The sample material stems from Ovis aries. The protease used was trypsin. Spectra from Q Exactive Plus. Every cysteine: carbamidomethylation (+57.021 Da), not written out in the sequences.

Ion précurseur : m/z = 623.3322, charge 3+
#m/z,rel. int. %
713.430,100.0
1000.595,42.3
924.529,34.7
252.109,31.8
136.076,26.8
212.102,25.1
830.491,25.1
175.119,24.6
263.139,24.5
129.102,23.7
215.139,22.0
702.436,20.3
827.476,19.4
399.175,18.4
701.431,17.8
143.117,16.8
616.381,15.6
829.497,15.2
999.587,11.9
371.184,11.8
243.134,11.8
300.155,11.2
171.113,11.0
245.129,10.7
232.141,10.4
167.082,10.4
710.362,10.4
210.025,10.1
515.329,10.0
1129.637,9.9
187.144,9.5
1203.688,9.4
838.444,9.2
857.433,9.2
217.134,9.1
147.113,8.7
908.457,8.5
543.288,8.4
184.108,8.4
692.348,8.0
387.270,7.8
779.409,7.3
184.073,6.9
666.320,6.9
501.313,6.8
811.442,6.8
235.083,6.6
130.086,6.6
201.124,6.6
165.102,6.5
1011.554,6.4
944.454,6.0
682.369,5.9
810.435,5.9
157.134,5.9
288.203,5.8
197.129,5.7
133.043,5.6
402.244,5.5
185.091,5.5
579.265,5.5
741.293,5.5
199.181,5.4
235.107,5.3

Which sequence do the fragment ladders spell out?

For precursor m/z 623.3322 and charge 3+: neutral mass 1866.975 Da.

y series, read from the C-terminus, beginning at water plus a proton (19.018):
y1 175.119: +156.101 = R
y2 288.203: +113.084 = L/I
y3 387.270: +99.067 = V
y4 515.329: +128.059 = Q
y5 616.381: +101.052 = T
y6 713.430: +97.049 = P
y7 827.476: +114.046 = N
y8 924.529: +97.053 = P
y9 1011.554: +87.025 = S
Spacing between the final y ion and MH+: 856.43 = a gap of unknown composition

b series from the N-terminal end, starting value H+ (1.007):
b? 252.109: +251.102 = tentatively H + N, order unknown
b? 399.175: +147.066 = F
b? 710.362: +311.187 = a gap of unknown composition
b? 857.433: +147.071 = F
b? 944.454: +87.021 = S

Combined: <251.102>F<311.187>FSPNPTQVLR. These steps give only the mass of each gap. L is written for L/I.

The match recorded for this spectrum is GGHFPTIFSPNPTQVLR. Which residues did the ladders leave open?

Gap 251.102 -> GGH (251.102)
Gap 311.187 -> PTI (311.185)
Whole peptide: calculated 1866.974 Da, measured 1866.975.

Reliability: almost certain
Ion assignments: y1 175.119, y2 288.203, y3 387.270, y4 515.329, y5 616.381, y6 713.430, y7 827.476, y8 924.529, y9 1011.554, b3 252.109, b4 399.175, b7 710.362, b8 857.433, b9 944.454, y7-NH3 810.435, b6-H2O 579.265, b7-H2O 692.348, b16-H2O^2+ 838.444, a4 371.184, a7 682.369